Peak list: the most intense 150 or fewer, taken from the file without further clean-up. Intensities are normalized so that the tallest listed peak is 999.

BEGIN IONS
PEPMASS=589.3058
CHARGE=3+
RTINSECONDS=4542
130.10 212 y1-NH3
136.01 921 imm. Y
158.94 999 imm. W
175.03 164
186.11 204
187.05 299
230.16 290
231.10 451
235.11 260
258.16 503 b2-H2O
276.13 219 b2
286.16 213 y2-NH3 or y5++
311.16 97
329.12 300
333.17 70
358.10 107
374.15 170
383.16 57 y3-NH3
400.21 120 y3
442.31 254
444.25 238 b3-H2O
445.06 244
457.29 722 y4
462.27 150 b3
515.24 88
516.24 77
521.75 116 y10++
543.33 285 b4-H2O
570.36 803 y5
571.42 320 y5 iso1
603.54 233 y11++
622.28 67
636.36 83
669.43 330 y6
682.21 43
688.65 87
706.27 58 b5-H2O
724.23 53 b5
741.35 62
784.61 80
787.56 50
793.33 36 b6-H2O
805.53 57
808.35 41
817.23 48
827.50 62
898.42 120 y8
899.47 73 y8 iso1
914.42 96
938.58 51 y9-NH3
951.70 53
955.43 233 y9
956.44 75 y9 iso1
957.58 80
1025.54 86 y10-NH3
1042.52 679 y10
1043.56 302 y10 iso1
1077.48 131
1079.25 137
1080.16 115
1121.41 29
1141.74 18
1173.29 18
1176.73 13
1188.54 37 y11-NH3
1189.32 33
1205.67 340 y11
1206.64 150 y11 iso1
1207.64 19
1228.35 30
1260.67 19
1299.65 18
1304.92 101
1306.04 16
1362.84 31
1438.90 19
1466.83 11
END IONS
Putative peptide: QFWVYSGNDVLGPRK
How sure: 0.99
Modified residues: none
Elemental formula: C82H120N22O22
Calculated mass: 1764.8948 Da
Matched intensity: 65%
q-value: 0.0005
Protein: Matrix metalloproteinase-9 (mmp9, Q7T317)
Protein positions: 559-573
Protein's organism: Danio rerio
Residues whose order the peaks leave open: Q1-F2, N8-D9, P13-K15

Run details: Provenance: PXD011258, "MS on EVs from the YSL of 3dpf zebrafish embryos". The sample was prepared from Danio rerio. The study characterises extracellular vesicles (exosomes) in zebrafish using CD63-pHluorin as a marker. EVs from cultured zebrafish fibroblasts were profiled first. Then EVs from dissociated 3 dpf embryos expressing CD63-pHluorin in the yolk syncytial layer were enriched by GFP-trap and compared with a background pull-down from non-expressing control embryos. Enzyme used for proteolysis: trypsin. Instrument: LTQ Orbitrap (fragmentation by HCD). Fragment m/z values are accurate only to about 0.5.